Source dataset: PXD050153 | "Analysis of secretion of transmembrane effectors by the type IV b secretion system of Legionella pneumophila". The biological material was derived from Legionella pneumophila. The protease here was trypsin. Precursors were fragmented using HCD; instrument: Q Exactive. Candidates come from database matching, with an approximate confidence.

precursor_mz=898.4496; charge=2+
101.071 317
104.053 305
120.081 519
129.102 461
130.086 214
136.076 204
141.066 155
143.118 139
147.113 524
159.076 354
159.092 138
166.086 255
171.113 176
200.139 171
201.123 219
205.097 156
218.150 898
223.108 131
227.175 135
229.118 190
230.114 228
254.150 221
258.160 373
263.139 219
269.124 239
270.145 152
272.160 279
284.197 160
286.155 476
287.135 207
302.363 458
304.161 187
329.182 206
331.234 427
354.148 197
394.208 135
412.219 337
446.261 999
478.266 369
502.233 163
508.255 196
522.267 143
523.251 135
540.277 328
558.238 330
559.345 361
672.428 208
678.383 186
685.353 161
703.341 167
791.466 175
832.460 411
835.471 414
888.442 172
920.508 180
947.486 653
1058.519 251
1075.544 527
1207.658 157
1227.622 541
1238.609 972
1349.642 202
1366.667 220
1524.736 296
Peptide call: TGIGTQYQDC[Carbamidomethyl]LIDIAK
Estimated probability: 99%
Mods: carbamidomethylation on C10 | Formula: C77H126N20O27S | Theoretical neutral mass: 1794.8822 Da | Precursor mass error: +1.4 ppm | Intensity explained: 63% | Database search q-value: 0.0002 | Observed mass: 1794.885 Da | Termini: one end was not made by the enzyme | Stretches of unproven order: T1-G2
Assigned peaks:
- imm Q, 101.071
- y1-H2O, 129.102
- y1-NH3, 130.086
- imm Y, 136.076
- b2-H2O, 141.066
- GI-CO internal, 143.118
- y1, 147.113
- b2, 159.076
- GI internal, 171.113
- y2-H2O, 200.139
- y2-NH3, 201.123
- y2, 218.150
- LI internal, 227.175
- ID internal, 229.118
- TQ internal, 230.114
- b3-H2O, 254.150
- GTQ-H2O internal, 269.124
- b3, 272.160
- GTQ internal, 287.135
- b4, 329.182
- y3, 331.234
- b5-H2O, 412.219
- y4, 446.261
- DC[Carbamidomethyl]LI internal, 502.233
- b6-H2O, 540.277
- y5, 559.345
- y6, 672.428
- b7-H2O, 703.341
- y7, 832.460
- y8, 947.486
- y9-NH3, 1058.519
- y9, 1075.544
- y10, 1238.609
- y11-NH3, 1349.642
- y11, 1366.667
- y13, 1524.736